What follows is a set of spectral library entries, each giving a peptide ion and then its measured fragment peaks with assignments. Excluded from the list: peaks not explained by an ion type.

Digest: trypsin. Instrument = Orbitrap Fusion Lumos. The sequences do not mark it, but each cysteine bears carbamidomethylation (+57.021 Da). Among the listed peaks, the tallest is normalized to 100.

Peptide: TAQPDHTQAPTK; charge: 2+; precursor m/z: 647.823
* 101.071, 30 <imm. Q>
* 110.070, 4 <imm. H>
* 145.097, 18 <a2>
* 147.113, 7 <y1>
* 173.092, 13 <b2>
* 345.213, 14 <y3>
* 416.252, 6 <y4>
* 579.252, 6 <int(PDHTQ)>
* 645.358, 10 <y6>
* 650.291, 18 <b6>
* 782.413, 7 <y7>
* 950.428, 7 <b9>
* 994.496, 100 <y9>
* 1104.535, 31 <y10-H2O>
Match probability: 99%